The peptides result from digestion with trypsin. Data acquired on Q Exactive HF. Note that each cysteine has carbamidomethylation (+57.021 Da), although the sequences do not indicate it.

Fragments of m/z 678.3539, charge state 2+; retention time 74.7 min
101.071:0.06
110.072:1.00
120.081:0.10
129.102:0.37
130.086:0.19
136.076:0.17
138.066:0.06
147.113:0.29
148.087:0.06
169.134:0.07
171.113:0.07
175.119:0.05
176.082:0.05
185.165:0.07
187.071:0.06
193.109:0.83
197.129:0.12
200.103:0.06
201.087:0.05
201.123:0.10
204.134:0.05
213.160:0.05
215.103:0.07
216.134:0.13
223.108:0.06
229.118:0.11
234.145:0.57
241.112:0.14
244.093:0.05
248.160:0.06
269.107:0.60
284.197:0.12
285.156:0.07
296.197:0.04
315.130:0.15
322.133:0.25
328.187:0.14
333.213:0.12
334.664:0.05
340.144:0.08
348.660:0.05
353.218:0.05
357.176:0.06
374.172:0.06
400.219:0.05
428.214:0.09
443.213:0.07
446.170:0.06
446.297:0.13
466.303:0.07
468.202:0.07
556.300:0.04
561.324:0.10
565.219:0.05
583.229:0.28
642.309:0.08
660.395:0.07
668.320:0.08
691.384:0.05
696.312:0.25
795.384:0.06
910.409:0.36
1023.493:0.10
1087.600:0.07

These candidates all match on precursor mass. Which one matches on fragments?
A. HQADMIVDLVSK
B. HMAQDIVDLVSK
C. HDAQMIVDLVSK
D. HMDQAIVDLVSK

Select B (HMAQDIVDLVSK). Series b and y, matched ions: 12 for A, 16 for B, 12 for C and 14 for D.

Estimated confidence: very high
What each peak is:
Q immonium 101.071
H immonium 110.072
y1-H2O 129.102
y1-NH3 130.086
y1 147.113
internal IV-CO 185.165
internal AQ 200.103
internal DI-CO 201.123
internal IV 213.160
internal VD 215.103
y2-H2O 216.134
internal DI 229.118
y2 234.145
a2 241.112
internal QD 244.093
b2 269.107
internal AQD 315.130
b3-H2O 322.133
internal DIV 328.187
y3 333.213
b3 340.144
b6²⁺ 348.660
internal QDI 357.176
internal AQDI 428.214
internal DIVD 443.213
internal MAQD 446.170
y4 446.297
b4 468.202
y5 561.324
b5-H2O 565.219
b5 583.229
y6 660.395
a6 668.320
b6 696.312
b7 795.384
b8 910.409
b9 1023.493
y10 1087.600